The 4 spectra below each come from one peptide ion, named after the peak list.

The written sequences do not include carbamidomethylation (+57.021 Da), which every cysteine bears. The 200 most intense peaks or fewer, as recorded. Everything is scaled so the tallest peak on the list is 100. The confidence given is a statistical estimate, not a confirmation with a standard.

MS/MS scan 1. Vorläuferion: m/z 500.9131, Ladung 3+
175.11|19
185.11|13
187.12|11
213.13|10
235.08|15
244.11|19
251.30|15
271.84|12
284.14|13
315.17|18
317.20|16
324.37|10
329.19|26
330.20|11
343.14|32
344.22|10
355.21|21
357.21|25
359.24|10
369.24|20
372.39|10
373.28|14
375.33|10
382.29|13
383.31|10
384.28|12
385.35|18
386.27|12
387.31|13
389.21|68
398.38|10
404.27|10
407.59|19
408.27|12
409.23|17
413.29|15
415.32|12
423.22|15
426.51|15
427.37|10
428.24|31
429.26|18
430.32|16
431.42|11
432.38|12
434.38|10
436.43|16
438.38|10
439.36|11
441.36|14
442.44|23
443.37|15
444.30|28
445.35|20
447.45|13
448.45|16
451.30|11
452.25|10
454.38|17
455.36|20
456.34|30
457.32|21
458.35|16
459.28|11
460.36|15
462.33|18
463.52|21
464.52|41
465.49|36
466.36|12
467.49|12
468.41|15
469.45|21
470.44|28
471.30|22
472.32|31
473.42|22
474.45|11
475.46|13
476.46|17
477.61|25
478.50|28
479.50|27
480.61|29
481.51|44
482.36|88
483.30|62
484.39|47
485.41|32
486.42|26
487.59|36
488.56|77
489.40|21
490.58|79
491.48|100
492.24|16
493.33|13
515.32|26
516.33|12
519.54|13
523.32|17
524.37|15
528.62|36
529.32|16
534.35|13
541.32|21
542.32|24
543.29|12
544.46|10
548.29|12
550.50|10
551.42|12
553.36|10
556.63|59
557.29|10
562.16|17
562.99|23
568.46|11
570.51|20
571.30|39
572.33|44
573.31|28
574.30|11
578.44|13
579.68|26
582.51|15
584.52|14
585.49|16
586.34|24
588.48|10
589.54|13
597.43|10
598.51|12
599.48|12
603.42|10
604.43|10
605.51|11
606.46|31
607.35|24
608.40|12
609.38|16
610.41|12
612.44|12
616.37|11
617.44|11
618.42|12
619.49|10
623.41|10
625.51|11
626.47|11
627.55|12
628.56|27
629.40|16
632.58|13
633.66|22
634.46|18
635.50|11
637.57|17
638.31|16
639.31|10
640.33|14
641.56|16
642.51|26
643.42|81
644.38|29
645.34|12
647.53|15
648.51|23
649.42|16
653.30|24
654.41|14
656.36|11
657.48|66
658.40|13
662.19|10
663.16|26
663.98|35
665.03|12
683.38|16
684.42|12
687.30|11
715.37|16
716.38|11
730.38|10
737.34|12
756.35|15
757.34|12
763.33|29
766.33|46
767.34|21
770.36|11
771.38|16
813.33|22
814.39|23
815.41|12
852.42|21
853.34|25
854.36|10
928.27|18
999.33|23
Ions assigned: 491.48 b11-H2O²⁺, 389.21 y3, 556.63 b12²⁺, 464.52 b10²⁺, 571.30 b6, 663.98 b14²⁺, 343.14 b4, 606.46 b13²⁺, 814.39 b9, 175.11 y1, 244.11 b3, 187.12 b2, 687.30 y6
Suggested sequence: DAGVDIDAGNALVDR
Assignment confidence: firm, 98%
Elemental formula: C61H101N19O25
Error: -2.7 ppm
Bond coverage: 9 of 14
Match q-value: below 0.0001

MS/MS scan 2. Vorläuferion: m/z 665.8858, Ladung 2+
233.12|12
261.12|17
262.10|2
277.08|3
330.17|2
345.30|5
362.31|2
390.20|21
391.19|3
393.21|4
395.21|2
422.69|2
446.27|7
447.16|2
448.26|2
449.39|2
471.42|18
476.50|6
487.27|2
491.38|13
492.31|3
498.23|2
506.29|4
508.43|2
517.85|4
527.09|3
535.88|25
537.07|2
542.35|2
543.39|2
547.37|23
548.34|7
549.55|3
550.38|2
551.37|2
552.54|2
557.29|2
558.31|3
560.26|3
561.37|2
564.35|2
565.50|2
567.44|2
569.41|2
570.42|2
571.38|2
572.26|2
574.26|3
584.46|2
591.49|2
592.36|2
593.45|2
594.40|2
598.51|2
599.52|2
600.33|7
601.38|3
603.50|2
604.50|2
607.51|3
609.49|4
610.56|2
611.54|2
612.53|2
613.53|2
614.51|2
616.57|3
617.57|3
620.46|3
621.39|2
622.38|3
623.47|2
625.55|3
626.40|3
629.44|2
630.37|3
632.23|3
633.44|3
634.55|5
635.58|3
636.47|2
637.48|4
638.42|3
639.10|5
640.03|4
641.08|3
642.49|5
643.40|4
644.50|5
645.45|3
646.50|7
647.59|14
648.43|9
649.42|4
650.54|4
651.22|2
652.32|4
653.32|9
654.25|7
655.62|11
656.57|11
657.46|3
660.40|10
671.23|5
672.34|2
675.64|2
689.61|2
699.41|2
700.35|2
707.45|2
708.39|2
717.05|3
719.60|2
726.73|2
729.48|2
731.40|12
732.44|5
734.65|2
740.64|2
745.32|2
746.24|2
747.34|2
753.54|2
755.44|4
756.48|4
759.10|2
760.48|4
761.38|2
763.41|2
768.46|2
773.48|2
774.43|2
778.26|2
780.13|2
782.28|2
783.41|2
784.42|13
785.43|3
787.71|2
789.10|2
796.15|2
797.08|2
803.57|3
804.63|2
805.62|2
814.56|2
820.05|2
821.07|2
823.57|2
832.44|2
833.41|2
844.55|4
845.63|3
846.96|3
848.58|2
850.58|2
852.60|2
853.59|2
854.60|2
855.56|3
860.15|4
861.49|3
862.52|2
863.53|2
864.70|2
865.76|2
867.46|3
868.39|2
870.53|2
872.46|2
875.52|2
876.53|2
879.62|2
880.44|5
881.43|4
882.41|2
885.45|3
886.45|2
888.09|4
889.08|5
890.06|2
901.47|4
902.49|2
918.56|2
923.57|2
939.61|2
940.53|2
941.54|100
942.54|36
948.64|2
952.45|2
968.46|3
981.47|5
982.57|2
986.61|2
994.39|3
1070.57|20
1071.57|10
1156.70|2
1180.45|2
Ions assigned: 941.54 y9, 942.54 y9 isotope, 535.88 y10²⁺, 547.37 y5, 390.20 b3, 1070.57 y10, 471.42 y9²⁺, 261.12 b2, 784.42 b7, 233.12 a2, 731.40 y7, 1071.57 y10 isotope, 660.40 y6, 653.32 b6-H2O, 548.34 y5 isotope, 446.27 y4, 600.33 b5, 345.30 y3, 732.44 y7 isotope, 844.55 y8, 867.46 b8-H2O, 391.19 b3 isotope, 885.45 b8, 785.43 b7 isotope, 601.38 b5 isotope, 845.63 y8 isotope, 868.39 b8-H2O isotope, 986.61 b9, 447.16 y4 isotope, 886.45 b8 isotope
Suggested sequence: IFEPLALTTGIR
Assignment confidence: firm, 99%
Elemental formula: C62H103N15O17
Error: -6.4 ppm
Bond coverage: 8 of 11
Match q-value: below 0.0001

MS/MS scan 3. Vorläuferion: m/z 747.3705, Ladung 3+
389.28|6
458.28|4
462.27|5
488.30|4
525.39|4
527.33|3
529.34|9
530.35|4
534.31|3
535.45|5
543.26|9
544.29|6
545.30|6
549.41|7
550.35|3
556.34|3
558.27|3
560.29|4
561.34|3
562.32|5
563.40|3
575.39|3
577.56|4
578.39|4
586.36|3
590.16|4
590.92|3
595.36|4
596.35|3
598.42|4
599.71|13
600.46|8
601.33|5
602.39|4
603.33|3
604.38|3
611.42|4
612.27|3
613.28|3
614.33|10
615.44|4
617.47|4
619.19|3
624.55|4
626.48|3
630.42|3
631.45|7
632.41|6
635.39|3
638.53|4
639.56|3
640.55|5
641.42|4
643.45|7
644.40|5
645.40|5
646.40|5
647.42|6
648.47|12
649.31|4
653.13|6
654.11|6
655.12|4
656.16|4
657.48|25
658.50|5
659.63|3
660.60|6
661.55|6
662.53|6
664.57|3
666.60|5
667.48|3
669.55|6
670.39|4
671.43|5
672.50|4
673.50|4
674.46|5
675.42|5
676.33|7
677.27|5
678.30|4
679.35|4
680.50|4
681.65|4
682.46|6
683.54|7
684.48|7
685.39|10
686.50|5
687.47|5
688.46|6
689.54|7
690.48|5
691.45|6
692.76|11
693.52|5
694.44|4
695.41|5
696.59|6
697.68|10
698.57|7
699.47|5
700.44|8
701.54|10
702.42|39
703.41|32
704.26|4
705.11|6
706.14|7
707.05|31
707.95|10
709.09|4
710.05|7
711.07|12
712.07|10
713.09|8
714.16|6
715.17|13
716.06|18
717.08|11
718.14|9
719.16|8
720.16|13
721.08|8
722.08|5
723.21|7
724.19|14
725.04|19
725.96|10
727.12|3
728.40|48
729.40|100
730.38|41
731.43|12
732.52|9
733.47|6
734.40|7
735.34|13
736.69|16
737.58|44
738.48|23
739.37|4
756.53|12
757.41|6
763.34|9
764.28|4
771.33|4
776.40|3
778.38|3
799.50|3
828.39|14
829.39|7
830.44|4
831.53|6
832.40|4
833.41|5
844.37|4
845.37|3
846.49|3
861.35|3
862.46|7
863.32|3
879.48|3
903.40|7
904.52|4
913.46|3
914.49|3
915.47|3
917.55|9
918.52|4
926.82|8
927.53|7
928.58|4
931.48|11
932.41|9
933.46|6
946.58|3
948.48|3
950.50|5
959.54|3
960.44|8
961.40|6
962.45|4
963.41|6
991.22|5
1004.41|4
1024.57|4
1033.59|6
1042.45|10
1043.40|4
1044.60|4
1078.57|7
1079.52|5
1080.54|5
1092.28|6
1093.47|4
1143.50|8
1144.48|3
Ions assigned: 729.40 y7, 728.40 y21³⁺, 730.38 y7 isotope, 707.05 b14²⁺, 657.48 b13²⁺ or y19³⁺, 828.39 y8, 599.71 b12²⁺, 648.47 b13-H2O²⁺, 756.53 b15²⁺, 1042.45 y10, 614.33 b6 or y6-H2O, 685.39 b7, 917.55 b19-H2O²⁺, 543.26 y5-H2O or y16³⁺, 960.44 b10, 926.82 b19²⁺, 927.53 y9, 829.39 y8 isotope, 961.40 b10 isotope, 686.50 b7 isotope, 928.58 y9 isotope, 1043.40 y10 isotope
Suggested sequence: GRGETLAFAGHTDVVPAGDVDR
Assignment confidence: firm, 99%
Elemental formula: C95H150N30O33
Error: -3.8 ppm
Bond coverage: 8 of 21
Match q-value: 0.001

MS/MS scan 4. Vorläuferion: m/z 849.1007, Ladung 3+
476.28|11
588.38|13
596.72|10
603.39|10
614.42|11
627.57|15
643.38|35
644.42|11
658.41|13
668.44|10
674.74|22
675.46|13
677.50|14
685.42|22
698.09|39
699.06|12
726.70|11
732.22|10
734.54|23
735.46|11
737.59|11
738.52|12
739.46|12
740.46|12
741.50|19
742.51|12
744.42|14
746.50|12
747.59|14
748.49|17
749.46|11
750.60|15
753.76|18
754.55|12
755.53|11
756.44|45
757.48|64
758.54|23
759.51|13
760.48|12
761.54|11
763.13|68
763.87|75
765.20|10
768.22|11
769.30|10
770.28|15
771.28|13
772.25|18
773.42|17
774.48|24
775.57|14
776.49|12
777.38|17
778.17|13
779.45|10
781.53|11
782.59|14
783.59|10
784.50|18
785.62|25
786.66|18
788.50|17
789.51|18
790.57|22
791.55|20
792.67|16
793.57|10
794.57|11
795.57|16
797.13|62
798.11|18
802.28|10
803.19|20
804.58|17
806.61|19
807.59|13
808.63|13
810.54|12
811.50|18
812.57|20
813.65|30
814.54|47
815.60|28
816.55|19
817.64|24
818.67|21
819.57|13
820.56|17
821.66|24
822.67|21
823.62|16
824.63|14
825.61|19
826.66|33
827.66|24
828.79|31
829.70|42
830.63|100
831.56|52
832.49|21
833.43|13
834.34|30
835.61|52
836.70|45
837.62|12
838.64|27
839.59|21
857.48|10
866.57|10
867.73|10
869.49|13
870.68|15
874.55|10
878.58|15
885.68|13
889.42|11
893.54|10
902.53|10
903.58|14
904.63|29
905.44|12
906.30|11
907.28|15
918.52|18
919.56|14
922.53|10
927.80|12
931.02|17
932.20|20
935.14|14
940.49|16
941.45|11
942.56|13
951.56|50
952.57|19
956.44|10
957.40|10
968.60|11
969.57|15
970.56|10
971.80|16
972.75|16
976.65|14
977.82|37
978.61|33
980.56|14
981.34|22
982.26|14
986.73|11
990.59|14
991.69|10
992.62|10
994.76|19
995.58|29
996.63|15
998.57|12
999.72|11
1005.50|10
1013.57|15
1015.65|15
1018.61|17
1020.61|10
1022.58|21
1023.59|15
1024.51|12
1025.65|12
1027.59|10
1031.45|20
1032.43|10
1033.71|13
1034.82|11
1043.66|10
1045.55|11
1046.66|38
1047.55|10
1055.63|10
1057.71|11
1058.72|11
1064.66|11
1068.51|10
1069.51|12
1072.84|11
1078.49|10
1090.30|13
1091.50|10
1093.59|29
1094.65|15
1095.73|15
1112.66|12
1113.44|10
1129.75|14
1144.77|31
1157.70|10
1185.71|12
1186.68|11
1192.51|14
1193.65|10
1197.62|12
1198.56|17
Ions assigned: 951.56 y8, 814.54 y7, 698.09 y20³⁺, 1046.66 y20²⁺, 977.82 y19²⁺, 1144.77 y22²⁺, 1093.59 y10, 815.60 y7 isotope, 685.42 y6, 1022.58 y9, 952.57 y8 isotope, 940.49 b9, 1023.59 y9 isotope, 1094.65 y10 isotope, 1197.62 b12, 941.45 b9 isotope, 614.42 y5
Suggested sequence: GVTPVHFDSAADGVVAAHEAVNLLR
Assignment confidence: good, 90%
Elemental formula: C112H177N33O35
Error: -11.1 ppm
Bond coverage: 11 of 24
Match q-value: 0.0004

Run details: Digestion of the proteins employed trypsin. MS/MS acquired on LTQ Orbitrap Velos. Fragment masses are of low resolution, good to about 0.5 m/z.